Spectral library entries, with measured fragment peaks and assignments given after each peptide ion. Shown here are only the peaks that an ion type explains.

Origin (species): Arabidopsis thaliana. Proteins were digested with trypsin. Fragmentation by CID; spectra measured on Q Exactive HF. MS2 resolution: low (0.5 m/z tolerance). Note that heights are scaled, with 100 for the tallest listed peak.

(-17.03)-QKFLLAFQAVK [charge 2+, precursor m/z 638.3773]
387.24 13 b3
428.22 7 y4-17
445.24 8 y4
472.29 17 a4
500.31 40 b4
592.56 32 y5
613.41 61 b5
614.41 10 b5 isotope
663.39 100 y6
664.44 19 y6 isotope
666.58 7 b6-18
684.33 31 b6
776.52 64 y7
831.42 26 b7
889.61 28 y8
1030.60 15 b9
1036.51 17 y9
Chance of being right: 99%

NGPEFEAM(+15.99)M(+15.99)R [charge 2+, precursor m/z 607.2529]
322.15 7 y2
381.16 12 b4-17
469.36 16 y3
521.95 100 y8^2+
528.26 17 b5-17
540.25 45 y4
541.28 12 y4 isotope
545.36 12 b5
550.40 38 y9^2+
657.31 7 b6-17
669.36 53 y5
670.46 10 y5 isotope
728.28 9 b7-17
816.38 22 y6
Chance of being right: 99%